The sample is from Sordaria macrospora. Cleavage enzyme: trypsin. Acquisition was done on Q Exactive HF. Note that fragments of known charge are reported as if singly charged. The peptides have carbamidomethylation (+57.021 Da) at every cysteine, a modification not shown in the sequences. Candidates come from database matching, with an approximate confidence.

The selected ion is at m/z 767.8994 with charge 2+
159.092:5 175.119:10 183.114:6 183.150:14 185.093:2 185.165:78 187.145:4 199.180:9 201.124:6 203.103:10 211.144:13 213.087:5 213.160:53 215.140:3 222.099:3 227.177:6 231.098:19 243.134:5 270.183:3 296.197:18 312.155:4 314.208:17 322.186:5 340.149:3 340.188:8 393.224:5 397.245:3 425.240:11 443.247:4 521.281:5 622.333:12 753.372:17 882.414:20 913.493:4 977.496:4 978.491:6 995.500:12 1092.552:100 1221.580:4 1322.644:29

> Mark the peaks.
175.119 is y(1) | 183.114 is VT-H2O internal | 183.150 is PL-CO internal | 185.165 is a(2) | 201.124 is VT internal | 203.103 is TE-CO internal | 211.144 is PL internal | 213.087 is TE-H2O internal | 213.160 is b(2) | 215.140 is LE-CO internal | 231.098 is TE internal | 243.134 is LE internal | 296.197 is b(3)-H2O | 314.208 is b(3) | 322.186 is y(2) | 340.188 is EPL internal | 393.224 is y(3) | 425.240 is b(4)-H2O | 443.247 is b(4) | 521.281 is y(4) | 622.333 is y(5) | 753.372 is y(6) | 882.414 is y(7) | 977.496 is y(8)-H2O | 995.500 is y(8) | 1092.552 is y(9) | 1221.580 is y(10) | 1322.644 is y(11)

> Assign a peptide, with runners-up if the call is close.
* IVTEPLEMTQAFR (0.99)

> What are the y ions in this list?
y1, y2, y3, y4, y5, y6, y7, y8, y9, y10 and y11.